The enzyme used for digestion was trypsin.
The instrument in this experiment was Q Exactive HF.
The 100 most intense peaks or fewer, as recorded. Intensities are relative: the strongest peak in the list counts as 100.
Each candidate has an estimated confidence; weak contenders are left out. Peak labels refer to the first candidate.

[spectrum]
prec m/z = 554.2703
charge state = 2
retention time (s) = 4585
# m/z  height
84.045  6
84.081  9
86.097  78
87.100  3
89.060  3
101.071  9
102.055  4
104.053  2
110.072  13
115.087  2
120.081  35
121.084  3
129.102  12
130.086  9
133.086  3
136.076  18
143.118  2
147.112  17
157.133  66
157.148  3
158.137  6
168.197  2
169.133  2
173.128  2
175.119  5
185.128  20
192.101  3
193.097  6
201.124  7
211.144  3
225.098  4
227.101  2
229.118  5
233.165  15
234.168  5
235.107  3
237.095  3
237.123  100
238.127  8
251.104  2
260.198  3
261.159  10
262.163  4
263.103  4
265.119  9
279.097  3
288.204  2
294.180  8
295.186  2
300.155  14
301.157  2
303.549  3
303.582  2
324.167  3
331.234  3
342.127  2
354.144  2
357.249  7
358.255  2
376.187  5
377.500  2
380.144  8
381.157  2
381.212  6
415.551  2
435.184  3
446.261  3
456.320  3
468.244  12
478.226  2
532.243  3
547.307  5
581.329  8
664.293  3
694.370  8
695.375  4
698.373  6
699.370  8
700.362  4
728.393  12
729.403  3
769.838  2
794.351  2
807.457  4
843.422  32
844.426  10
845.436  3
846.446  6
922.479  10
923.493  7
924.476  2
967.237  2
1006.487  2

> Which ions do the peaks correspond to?
y(1) at 147.112, y(2) at 294.180, y(3) at 381.212, y(4) at 468.244, y(5) at 581.329, y(6) at 728.393, y(7) at 843.422, y(8) at 1006.487, b(2) at 265.119, b(3) at 380.144, y(1)-H2O at 129.102, y(1)-NH3 at 130.086, a(2) at 237.123, internal LS-CO at 173.128, internal LS at 201.124, internal FL-CO at 233.165, internal SF at 235.107, internal YD-CO at 251.104, internal FL at 261.159, internal DF at 263.103, internal YD at 279.097, internal DFL at 376.187, imm K-NH3 at 84.081, imm L/I at 86.097, imm F at 120.081, imm Y at 136.076, imm L/I iso1 at 87.100, imm F iso1 at 121.084, internal FL-CO iso1 at 234.168, a(2) iso1 at 238.127, internal FL iso1 at 262.163, y(2) iso1 at 295.186, y(6) iso1 at 729.403, y(7) iso1 at 844.426, y(7) iso2 at 845.436

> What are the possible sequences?
TYDFLSSFK
Assignment confidence: 0.99
Further peaks fit a co-eluting peptide: AIDLFTDAIK, 2+, precursor 553.81. Ions: b(2) at 185.128, y(2) at 260.198, b(3) at 300.155, y(3) at 331.234, y(4) at 446.261, y(5) at 547.307, y(7) at 807.457